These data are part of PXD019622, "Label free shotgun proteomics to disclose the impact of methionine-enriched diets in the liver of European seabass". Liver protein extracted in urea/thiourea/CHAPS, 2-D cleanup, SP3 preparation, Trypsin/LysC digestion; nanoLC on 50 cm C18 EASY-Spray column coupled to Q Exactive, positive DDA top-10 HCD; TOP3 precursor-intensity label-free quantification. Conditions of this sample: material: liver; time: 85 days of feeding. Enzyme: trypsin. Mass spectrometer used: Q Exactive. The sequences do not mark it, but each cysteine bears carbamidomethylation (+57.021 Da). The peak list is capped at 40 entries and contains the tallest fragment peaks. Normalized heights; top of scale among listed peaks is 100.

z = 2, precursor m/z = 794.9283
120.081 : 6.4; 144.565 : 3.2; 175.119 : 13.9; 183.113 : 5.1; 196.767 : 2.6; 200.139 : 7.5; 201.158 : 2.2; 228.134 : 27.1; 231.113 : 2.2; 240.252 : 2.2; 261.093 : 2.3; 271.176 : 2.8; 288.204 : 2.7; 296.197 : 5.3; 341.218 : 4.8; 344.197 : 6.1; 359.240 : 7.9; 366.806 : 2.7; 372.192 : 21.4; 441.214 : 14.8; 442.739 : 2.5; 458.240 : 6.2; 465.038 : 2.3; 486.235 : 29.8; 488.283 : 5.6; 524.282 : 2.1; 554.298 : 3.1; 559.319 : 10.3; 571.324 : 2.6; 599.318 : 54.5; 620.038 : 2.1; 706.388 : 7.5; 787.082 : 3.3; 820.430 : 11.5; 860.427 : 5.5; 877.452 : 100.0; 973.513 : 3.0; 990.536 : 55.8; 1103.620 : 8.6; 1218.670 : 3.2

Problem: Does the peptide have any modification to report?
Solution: Yes. On the peptide: cyclisation to pyroglutamate on the N-terminus.

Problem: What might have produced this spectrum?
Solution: [Gln->pyro-Glu]-QFLNLLGNFAEALR
Confidence: 99%

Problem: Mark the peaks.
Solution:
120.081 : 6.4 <immonium F>; 144.565 : 3.2 <unassigned>; 175.119 : 13.9 <y1>; 183.113 : 5.1 <unassigned>; 196.767 : 2.6 <unassigned>; 200.139 : 7.5 <LN-28 internal>; 201.158 : 2.2 <unassigned>; 228.134 : 27.1 <LN internal>; 231.113 : 2.2 <a2>; 240.252 : 2.2 <unassigned>; 261.093 : 2.3 <unassigned>; 271.176 : 2.8 <y2-17>; 288.204 : 2.7 <y2>; 296.197 : 5.3 <unassigned>; 341.218 : 4.8 <LNL internal>; 344.197 : 6.1 <a3>; 359.240 : 7.9 <y3>; 366.806 : 2.7 <unassigned>; 372.192 : 21.4 <b3>; 441.214 : 14.8 <unassigned>; 442.739 : 2.5 <unassigned>; 458.240 : 6.2 <a4>; 465.038 : 2.3 <unassigned>; 486.235 : 29.8 <b4>; 488.283 : 5.6 <y4>; 524.282 : 2.1 <unassigned>; 554.298 : 3.1 <unassigned>; 559.319 : 10.3 <y5>; 571.324 : 2.6 <a5>; 599.318 : 54.5 <b5>; 620.038 : 2.1 <unassigned>; 706.388 : 7.5 <y6>; 787.082 : 3.3 <unassigned>; 820.430 : 11.5 <y7>; 860.427 : 5.5 <y8-17>; 877.452 : 100.0 <y8>; 973.513 : 3.0 <y9-17>; 990.536 : 55.8 <y9>; 1103.620 : 8.6 <y10>; 1218.670 : 3.2 <unassigned>

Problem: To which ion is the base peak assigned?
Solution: m/z 877.452: y8, the last 8 residues (GNFAEALR), charge 1+.